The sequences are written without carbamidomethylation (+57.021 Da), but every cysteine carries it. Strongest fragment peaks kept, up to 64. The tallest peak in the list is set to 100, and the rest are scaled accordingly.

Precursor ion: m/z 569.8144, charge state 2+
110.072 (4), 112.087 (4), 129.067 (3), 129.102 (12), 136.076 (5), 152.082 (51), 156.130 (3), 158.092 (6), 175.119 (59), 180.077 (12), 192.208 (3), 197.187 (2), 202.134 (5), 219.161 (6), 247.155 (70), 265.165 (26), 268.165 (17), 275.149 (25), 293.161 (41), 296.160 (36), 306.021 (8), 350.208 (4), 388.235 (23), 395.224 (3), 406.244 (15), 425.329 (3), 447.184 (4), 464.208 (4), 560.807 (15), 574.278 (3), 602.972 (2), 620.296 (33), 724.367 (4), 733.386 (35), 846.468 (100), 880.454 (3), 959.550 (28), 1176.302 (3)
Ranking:
1) [Acetyl]-HLLIGVSSDR (0.85)
PTMs: acetylation on the N-terminus
Monoisotopic mass: 1137.6142 Da
Precursor error: +0.0 ppm
Share of listed intensity explained: 71%
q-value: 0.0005
Protein match: ATP synthase F(1) complex subunit gamma, mitochondrial (ATP5F1C, P36542)
Protein positions: 91-100
Protein's organism: Homo sapiens
Precursor neutral mass: 1137.614 Da
Peak identities:
- immonium H, 110.072
- immonium R-NH3, 112.087
- a1+, 152.082
- y1-NH3+, 158.092
- y1+, 175.119
- b1+, 180.077
- a2+, 265.165
- b2-H2O+, 275.149
- b2+, 293.161
- b3-H2O+, 388.235
- b3+, 406.244
- y4-NH3+, 447.184
- y4+, 464.208
- parent-H2O++, 560.807
- y6+, 620.296
- y7+, 733.386
- y8+, 846.468
- y9+, 959.550

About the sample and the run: Sample: Homo sapiens. Experimental condition: run type: fraction series; material: kidney cortex biopsy, pooled; fraction: gel slice 17. The protease here was trypsin. The instrument was Q Exactive HF.